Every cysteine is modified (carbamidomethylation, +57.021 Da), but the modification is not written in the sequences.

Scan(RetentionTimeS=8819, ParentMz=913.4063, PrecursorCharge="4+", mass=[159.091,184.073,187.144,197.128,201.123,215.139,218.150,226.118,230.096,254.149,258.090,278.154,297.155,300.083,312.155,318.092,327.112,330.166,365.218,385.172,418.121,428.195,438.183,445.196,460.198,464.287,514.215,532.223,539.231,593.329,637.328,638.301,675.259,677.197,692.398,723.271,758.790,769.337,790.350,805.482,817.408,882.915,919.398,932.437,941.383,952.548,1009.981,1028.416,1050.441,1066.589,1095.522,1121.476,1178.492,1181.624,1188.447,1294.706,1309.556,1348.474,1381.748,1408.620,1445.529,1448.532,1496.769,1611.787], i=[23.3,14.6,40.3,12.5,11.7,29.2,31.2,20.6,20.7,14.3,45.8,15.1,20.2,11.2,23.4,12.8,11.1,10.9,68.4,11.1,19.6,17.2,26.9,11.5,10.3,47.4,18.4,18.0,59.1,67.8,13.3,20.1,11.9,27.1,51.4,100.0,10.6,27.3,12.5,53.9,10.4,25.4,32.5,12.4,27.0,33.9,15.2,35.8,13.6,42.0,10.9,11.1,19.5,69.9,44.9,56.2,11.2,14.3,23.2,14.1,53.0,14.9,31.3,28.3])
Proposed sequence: MPQASFQEMAGMVDKIVATVAPCCSGDMVTCMK
Assignment confidence: almost certain
Other candidates: nothing close
Mods: only the fixed ones; Calculated mass: 3649.5910 Da; Intensity explained: 40%; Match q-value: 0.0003; Protein: Albumin 2 (alb2, Q03156); Residues: 241-273; Protein's organism: Salmo salar; Residues the ladder does not order: M1-A4, S5-Q7, D14-I16, A18-V20, G26-D27, M32-K33
Annotation: 278.15 (y(2)) | 297.16 (internal-PQA) | 385.17 (y(6)^2+) | 418.12 (internal-PCC) | 428.20 (b(4)) | 438.18 (y(3)) | 539.23 (y(4)) | 638.30 (y(5)) | 677.20 (internal-PCCSGD) | 723.27 (y(12)^2+) | 758.79 (y(13)^2+) | 769.34 (y(6)) | 790.35 (b(7)) | 882.92 (b(16)^2+) | 919.40 (b(8)) | 932.44 (b(17)^2+) | 941.38 (y(8)) | 1009.98 (b(19)-NH3^2+) | 1028.42 (y(9)) | 1050.44 (b(9)) | 1121.48 (b(10)) | 1178.49 (b(11)) | 1188.45 (y(10)) | 1309.56 (b(12)) | 1348.47 (y(11)) | 1408.62 (b(13)) | 1445.53 (y(12))

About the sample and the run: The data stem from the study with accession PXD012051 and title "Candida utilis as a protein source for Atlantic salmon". The biological source of the sample is Salmo salar. Recorded for this sample: material: blood plasma. Enzyme used for proteolysis: trypsin. Spectra from Q Exactive.